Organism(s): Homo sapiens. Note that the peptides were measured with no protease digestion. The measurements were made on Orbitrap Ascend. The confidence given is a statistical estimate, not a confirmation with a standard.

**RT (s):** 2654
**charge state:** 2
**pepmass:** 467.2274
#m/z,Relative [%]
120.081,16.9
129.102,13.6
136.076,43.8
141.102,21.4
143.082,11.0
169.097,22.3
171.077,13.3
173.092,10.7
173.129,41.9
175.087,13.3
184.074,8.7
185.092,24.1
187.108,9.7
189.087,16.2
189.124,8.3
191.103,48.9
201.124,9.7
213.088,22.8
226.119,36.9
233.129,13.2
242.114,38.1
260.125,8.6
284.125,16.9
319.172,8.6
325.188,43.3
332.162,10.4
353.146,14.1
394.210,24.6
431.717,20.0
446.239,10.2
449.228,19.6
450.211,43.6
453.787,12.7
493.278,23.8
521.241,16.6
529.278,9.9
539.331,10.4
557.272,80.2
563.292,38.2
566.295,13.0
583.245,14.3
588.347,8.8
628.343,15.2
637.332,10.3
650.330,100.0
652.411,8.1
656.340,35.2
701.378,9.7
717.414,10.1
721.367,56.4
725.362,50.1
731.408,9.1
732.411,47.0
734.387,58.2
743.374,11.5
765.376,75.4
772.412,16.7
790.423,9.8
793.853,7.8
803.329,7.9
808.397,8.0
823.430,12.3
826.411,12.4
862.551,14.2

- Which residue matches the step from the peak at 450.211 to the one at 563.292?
  The gap equals 113.081 and corresponds to leucine or isoleucine (L/I), which has a residue mass of 113.084.

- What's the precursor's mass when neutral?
  932.440 Da, the result of (m/z minus 1.00728) times 2.

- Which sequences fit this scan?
  DPASIMSGR - very strong

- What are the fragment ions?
  m/z 650.330: y6
m/z 721.367: y7
m/z 450.211: y4
m/z 563.292: y5
m/z 185.092: a2
m/z 213.088: b2
m/z 284.125: b3
m/z 353.146: b4-H2O
m/z 332.162: int. SIM
m/z 319.172: y3

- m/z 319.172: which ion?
  m/z 319.172 is labelled y3, which refers to the last 3 residues (SGR), charge 1+.